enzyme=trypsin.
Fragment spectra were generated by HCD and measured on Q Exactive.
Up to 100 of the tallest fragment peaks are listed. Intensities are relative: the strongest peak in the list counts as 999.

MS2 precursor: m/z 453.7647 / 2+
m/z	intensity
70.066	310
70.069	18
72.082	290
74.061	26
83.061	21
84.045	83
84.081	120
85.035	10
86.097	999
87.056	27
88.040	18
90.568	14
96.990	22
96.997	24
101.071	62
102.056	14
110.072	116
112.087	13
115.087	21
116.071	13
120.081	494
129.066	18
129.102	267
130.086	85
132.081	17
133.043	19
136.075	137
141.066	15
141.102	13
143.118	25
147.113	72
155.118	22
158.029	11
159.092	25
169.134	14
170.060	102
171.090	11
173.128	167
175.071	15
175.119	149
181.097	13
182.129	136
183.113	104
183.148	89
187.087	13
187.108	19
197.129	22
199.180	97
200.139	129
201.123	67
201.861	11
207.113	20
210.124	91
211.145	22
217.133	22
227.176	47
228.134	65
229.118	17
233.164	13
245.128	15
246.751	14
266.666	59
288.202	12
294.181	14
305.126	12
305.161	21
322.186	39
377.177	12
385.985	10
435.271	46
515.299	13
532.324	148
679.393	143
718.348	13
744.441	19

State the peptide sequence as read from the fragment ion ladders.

The precursor, m/z 453.7647 with charge state 2+, has neutral mass 905.515 Da.

Starting from water plus a proton (19.018), the y series reads from the C-terminus:
y1 175.119: +156.101 = R
y2 322.186: +147.067 = F
y3 435.271: +113.085 = L/I
y4 532.324: +97.053 = P
y5 679.393: +147.069 = F
Subtract the last y ion from the whole peptide (MH+): 227.13 = possibly A + R, or L/I + N, or Q + V

These steps get as far as (227.13 Da)FPLFR, leaving the gaps open. Mass does not tell L from I, so L stands for either.

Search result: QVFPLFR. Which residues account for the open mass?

QV weighs 227.127, for the gap of 227.13.
Peptide mass: 905.512 Da (calculated).

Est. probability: 0.99
Peak annotations: 175.119: y1, 322.186: y2, 435.271: y3, 532.324: y4, 266.666: y4²⁺, 679.393: y5, 228.134: b2, 305.161: y2-NH3, 515.299: y4-NH3, 210.124: b2-H2O, 101.071: a1, 200.139: a2, 183.148: PL-CO internal, 211.145: PL internal, 217.133: FP-CO internal, 245.128: FP internal, 70.066: Imm-P, 72.082: Imm-V, 84.045: Imm-Q-NH3, 86.097: Imm-L/I, 112.087: Imm-R-NH3, 120.081: Imm-F